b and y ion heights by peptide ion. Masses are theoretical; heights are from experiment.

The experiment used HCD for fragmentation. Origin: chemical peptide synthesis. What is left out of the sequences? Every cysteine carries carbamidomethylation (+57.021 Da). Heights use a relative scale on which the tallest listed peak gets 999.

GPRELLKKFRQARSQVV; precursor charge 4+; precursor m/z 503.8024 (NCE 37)
118.086 210 y1
155.081 20 b2
217.155 40 y2
220.616 10 b4++
277.158 40 b5++
311.183 80 b3
397.748 20 b7++
409.256 30 b10+++
440.225 220 b4
451.942 20 b11+++
461.795 20 b8++
472.275 40 y8++
524.995 30 y13+++
527.655 40 b13+++
545.809 300 y9++
553.309 470 b5
556.665 230 b14+++
588.346 50 y5
599.352 609 b15+++
609.857 999 y10++
632.374 90 b16+++
659.383 40 y6
666.393 330 b6
673.904 789 y11++
730.446 180 y12++
787.442 60 y7
794.488 100 b7

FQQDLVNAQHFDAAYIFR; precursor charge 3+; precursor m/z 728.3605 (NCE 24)
175.119 20 y1
276.134 629 b2
322.187 20 y2
404.193 80 b3
435.271 20 y3
519.220 50 b4
570.285 70 y9++
598.335 30 y4
632.304 40 b5
634.315 20 y10++
669.372 20 y5
669.833 70 y11++
726.855 320 y12++
731.372 30 b6
740.409 50 y6
776.389 290 y13++
832.931 180 y14++
855.436 60 y7
890.444 450 y15++
954.474 999 y16++
1002.504 60 y8
1139.563 60 y9
1267.622 20 y10
1452.702 20 y12

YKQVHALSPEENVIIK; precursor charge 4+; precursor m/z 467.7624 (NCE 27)
147.113 210 y1
187.144 10 y3++
236.678 20 y4++
260.197 220 y2
292.166 40 b2
293.700 10 y5++
328.679 10 b5++
364.198 20 b6++
373.281 330 y3
385.205 10 b10+++
420.740 90 b7++
464.256 999 b8++
472.349 150 y4
512.782 140 b9++
519.293 10 b4
577.304 360 b10++
586.392 210 y5
606.845 10 y11++
641.825 150 b11++
656.352 30 b5
698.846 200 b12++
715.435 170 y6
727.389 20 b6
748.381 40 b13++
804.923 10 b14++
840.473 30 b7
844.477 20 y7
927.505 70 b8

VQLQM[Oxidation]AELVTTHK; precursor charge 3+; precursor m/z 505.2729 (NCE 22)
228.134 325 b2
293.171 23 y5++
341.218 46 b3
349.713 46 y6++
486.267 116 y4
523.271 46 y9++
585.336 116 y5
587.300 139 y10++
616.312 46 b5
643.842 999 y11++
687.349 23 b6
698.420 93 y6
707.872 116 y12++
816.392 46 b7
827.462 23 y7
929.476 23 b8

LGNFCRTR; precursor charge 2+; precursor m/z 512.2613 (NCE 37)
171.113 574 b2
175.119 999 y1
276.167 468 y2
285.156 595 b3
296.653 85 y4++
370.187 255 y5++
427.208 361 y6++
432.224 64 b4
432.268 42 y3
455.719 723 y7++
592.298 106 y4
739.367 64 y5
748.356 191 b6
849.404 170 b7
853.410 64 y6
910.431 85 y7

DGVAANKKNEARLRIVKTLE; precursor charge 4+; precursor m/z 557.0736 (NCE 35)
148.060 280 y1
173.056 100 b2
261.145 70 y2
272.124 170 b3
343.161 30 b4
400.259 40 y10+++
481.288 10 y12+++
490.287 10 y4
523.986 20 y13+++
566.684 60 y14+++
599.885 110 y10++
604.699 150 y15+++
628.378 330 y16+++
652.057 999 y17+++
655.717 30 b18+++
685.080 70 y18+++
693.411 50 b19+++
704.087 40 y19+++
721.428 50 y12++
785.475 130 y13++
849.523 70 y14++
906.544 50 y15++
942.063 30 y16++

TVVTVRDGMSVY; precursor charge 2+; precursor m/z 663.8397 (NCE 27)
182.081 430 y1
201.123 949 b2
281.150 160 y2
300.192 150 b3
368.182 20 y3
401.239 50 b4
480.253 20 b9++
523.769 70 b10++
573.303 20 b11++
656.409 70 b6
771.436 20 b7
827.372 150 y7
926.440 150 y8
959.498 220 b9
1027.488 619 y9
1046.530 500 b10
1126.556 999 y10
1145.598 300 b11

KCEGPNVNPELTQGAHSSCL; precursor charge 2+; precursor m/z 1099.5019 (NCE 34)
289.133 350 b2
292.133 190 y2
379.165 50 y3
418.175 340 b3
466.197 70 y4
475.197 200 b4
537.256 30 y10++
563.253 40 b10++
603.255 999 y5
670.319 40 b12++
674.293 200 y6
686.293 260 b6
731.314 579 y7
762.859 140 b14++
785.361 609 b7
798.378 30 b15++
859.373 130 y8
866.907 290 b16++
890.918 20 y17++
899.404 779 b8
910.423 200 b17++
953.939 90 b18++
955.439 30 y18++
960.420 460 y9
996.457 30 b9
1033.955 70 b19++
1035.454 80 y19++
1073.504 230 y10
1125.499 110 b10
1202.547 70 y11
1238.583 130 b11
1299.600 789 y12
1339.631 70 b12
1413.643 200 y13
1467.690 30 b13
1512.711 30 y14
1595.748 40 b15

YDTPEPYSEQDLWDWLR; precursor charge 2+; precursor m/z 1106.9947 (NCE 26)
175.119 100 y1
279.098 140 b2
288.203 50 y2
380.145 70 b3
474.282 110 y3
589.309 140 y4
606.241 190 b5
775.389 140 y5
804.378 440 y12++
866.357 50 b7
888.473 50 y6
917.426 999 y14++
967.950 330 y15++
1003.500 110 y7
1131.558 140 y8
1260.601 50 y9
1347.633 250 y10
1607.749 509 y12

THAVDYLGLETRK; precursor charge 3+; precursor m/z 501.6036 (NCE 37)
147.113 20 y1
239.114 360 b2
303.214 30 y2
310.151 220 b3
323.698 50 y5++
352.208 80 y6++
404.262 320 y3
408.751 20 y7++
409.219 80 b4
490.282 10 y8++
524.246 470 b5
533.304 400 y4
547.796 10 y9++
646.388 160 y5
687.310 380 b6
703.410 999 y6
800.394 10 b7
816.494 110 y7
857.415 60 b8
979.557 30 y8
1094.584 40 y9

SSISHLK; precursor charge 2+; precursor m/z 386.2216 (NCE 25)
147.113 160 y1
175.071 390 b2
260.197 130 y2
288.155 20 b3
299.190 230 y5++
342.706 340 y6++
397.256 130 y3
484.288 919 y4
512.246 40 b5
597.372 999 y5
625.330 50 b6
684.404 310 y6